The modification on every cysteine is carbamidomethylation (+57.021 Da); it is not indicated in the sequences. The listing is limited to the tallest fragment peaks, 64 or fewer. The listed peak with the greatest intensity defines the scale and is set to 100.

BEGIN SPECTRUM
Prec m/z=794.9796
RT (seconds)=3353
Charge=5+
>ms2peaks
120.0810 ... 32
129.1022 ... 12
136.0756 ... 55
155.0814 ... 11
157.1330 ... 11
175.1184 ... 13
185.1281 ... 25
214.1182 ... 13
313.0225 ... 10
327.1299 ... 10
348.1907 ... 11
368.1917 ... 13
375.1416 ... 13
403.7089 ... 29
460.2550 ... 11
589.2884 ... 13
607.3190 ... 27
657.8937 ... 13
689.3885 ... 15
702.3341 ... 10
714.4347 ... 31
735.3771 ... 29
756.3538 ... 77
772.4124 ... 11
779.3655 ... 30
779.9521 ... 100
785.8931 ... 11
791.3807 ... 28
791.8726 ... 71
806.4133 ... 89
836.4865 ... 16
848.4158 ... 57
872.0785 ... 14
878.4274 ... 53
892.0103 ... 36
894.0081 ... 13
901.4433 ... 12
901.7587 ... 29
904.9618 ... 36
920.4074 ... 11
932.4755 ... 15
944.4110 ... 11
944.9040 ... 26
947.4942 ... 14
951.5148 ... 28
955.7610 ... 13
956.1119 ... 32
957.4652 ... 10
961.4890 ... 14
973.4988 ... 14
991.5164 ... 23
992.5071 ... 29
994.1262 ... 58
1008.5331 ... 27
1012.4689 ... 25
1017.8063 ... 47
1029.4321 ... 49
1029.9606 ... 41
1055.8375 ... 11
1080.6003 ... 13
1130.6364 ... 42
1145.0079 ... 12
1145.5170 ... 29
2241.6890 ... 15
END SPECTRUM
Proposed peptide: HQVLEQALADYAQTIHQLAASSQDMIDHEHPESTR with an M+1 precursor
Certainty: toss-up, 60%
Alternative assignments: HQVLEQALADYAQTIHQ[+0.9840]LAASSQDMIDHEHPESTR - long shot, 15%; HQVLEQALADYAQ[+0.9840]TIHQLAASSQDMIDHEHPESTR - long shot, 10%
Observed mass: 3969.862 Da (M+1 peak)
Peak assignments (first sequence):
  136.08 immonium Y
  175.12 y1
  368.19 b6^2
  403.71 b7^2
  460.26 b8^2
  589.29 y5
  607.32 b5
  735.38 b6
  791.38 p-NH3^5
  806.41 b7
  901.44 b16-NH3^2
  920.41 y16^2
  955.76 y25^3
  973.50 b9-NH3
  994.13 y26^3
  1012.47 y18^2
  1017.81 y27^3
  1145.01 y20^2
  1145.52 y20^2 13C

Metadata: Species: Homo sapiens. Proteolysis: trypsin. The fragmentation method was HCD.